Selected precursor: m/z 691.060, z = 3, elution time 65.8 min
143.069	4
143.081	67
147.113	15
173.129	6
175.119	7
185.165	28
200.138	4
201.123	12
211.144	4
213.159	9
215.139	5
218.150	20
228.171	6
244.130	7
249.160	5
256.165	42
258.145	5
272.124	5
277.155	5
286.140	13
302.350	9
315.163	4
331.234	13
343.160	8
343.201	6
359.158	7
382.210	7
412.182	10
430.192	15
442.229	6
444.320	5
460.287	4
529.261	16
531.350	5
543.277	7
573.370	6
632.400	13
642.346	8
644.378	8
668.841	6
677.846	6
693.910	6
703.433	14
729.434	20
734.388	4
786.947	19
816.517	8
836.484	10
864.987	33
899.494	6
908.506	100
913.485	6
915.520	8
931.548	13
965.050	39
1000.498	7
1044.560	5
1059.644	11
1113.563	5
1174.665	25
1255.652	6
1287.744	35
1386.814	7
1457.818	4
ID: (+43.01)-VISGVDAVIDKDLATSLLAK [0.80]; alternatively something else [0.20]
Neutral mass: 2070.158 Da
Marked peaks:
| m/z | ion |
|---|---|
| 143.081 | b1 |
| 147.113 | y1 |
| 185.165 | int. VI-28 |
| 200.138 | y2-18 |
| 201.123 | y2-17 |
| 213.159 | int. VI |
| 218.150 | y2 |
| 228.171 | a2 |
| 244.130 | int. DK |
| 256.165 | b2 |
| 258.145 | int. ISG |
| 272.124 | int. GVD |
| 286.140 | int. VDA |
| 331.234 | y3 |
| 343.160 | int. GVDA |
| 343.201 | b3 |
| 359.158 | int. DKD |
| 382.210 | b4-18 |
| 444.320 | y4 |
| 531.350 | y5 |
| 632.400 | y6 |
| 644.378 | y12^2+ |
| 693.910 | y13^2+ |
| 703.433 | y7 |
| 729.434 | y14^2+ |
| 786.947 | y15^2+ |
| 816.517 | y8 |
| 836.484 | y16^2+ |
| 864.987 | y17^2+ |
| 899.494 | y18-18^2+ |
| 908.506 | y18^2+ |
| 931.548 | y9 |
| 965.050 | y19^2+ |
| 1059.644 | y10 |
| 1174.665 | y11 |
| 1255.652 | b12 |
| 1287.744 | y12 |
| 1386.814 | y13 |

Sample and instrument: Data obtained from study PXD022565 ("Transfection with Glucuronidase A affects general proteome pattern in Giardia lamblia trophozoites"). Organism: Giardia duodenalis assemblage B. Conditions of this sample: strain: WBC6; material: trophozoites; genotype: wild type (untransfected); medium: modified TYI-S-33. Digestion: trypsin. Which instrument and fragmentation? Q Exactive HF and HCD.